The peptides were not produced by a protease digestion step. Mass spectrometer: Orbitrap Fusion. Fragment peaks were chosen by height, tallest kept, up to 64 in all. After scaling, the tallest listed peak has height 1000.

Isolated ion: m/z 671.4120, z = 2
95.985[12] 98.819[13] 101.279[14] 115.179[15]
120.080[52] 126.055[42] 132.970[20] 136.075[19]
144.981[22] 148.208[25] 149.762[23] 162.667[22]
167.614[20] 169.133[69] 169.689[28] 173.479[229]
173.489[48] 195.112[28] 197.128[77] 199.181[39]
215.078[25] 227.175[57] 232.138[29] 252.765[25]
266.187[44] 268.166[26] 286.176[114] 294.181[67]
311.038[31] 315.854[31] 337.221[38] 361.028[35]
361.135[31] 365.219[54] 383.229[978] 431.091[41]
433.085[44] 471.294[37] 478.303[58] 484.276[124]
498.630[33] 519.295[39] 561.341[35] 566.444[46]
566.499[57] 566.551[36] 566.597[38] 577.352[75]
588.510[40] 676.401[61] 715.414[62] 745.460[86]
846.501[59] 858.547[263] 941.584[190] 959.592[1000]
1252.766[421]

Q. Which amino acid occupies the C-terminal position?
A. A (alanine).

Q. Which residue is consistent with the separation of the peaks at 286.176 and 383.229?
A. The match is proline (P): gap 97.053, residue mass 97.053.

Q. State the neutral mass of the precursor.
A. The m/z less the proton mass (1.00728), all multiplied by 2, is 1340.809 Da.

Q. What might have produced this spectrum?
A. LLGPPPGLLTPPVA (confidence 0.99)

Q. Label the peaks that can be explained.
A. int PV-CO = 169.133, int PP = 195.112, int PV = 197.128, a2 = 199.181, b2 = 227.175, b3-H2O = 266.187, y3-H2O = 268.166, y3 = 286.176, int PPV = 294.181, y4-H2O = 365.219, y4 = 383.229, b5 = 478.303, y5 = 484.276, b8 = 745.460, y9-H2O = 846.501, b9 = 858.547, b10-H2O = 941.584, b10 = 959.592, b13 = 1252.766

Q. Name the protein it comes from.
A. Cell cycle and apoptosis regulator protein 2 (CCAR2, Q8N163), residues 26 to 39.

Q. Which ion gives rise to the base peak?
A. The identity of the m/z 959.592 peak is b10: the first 10 residues (LLGPPPGLLT), charge 1+.